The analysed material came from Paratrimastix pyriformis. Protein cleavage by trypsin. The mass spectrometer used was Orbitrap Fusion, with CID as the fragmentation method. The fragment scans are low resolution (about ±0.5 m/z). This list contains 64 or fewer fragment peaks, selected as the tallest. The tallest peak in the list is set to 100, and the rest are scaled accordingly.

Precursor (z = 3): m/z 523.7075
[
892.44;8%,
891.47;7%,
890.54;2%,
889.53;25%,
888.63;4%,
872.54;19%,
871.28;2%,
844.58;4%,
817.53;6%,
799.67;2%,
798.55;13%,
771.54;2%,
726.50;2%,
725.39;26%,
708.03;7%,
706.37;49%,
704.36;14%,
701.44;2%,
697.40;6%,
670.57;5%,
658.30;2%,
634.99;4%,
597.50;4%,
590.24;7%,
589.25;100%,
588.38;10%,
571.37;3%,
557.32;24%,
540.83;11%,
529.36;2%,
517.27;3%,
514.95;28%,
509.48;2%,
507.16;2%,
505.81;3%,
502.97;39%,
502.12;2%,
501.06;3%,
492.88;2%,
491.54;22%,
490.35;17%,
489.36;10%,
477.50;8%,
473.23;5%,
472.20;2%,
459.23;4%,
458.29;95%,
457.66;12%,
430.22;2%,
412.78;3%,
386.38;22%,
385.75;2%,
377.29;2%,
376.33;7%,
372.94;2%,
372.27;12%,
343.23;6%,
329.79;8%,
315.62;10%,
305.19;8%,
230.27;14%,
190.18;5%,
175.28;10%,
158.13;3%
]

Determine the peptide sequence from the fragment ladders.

The neutral mass is 1568.101 Da for the 3+ precursor at m/z 523.7075.

y ladder (C-terminus first), start = water + proton (19.018):
y1 376.33: +357.31 = K(+229.16)
y2 489.36: +113.03 = L/I
y3 588.38: +99.02 = V
y4 701.44: +113.06 = L/I
y5 798.55: +97.11 = P
Remaining mass between the last y ion and MH+: 770.56 = a gap (residues unknown)

What the steps support is <770.56>PLVLK[TMT6plex]; they leave the rest open. L stands for leucine or isoleucine, which have the same mass.

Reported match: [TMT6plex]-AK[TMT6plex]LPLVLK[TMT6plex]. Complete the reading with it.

770.56 Da is [TMT6plex]-AK[TMT6plex]L, whose residues add up to 770.542.
The peptide's calculated mass is 1568.100 Da.

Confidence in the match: 0.99
Annotated peaks:
- y1, 376.33
- y2, 489.36
- y3, 588.38
- y4, 701.44
- y5, 798.55
- y7²⁺, 634.99
- b3, 771.54
- b3²⁺, 386.38
- b5²⁺, 491.54
- b6²⁺, 540.83
- b7²⁺, 597.50
- y3-NH3, 571.37
- y1 M+1, 377.29
- y5 M+1, 799.67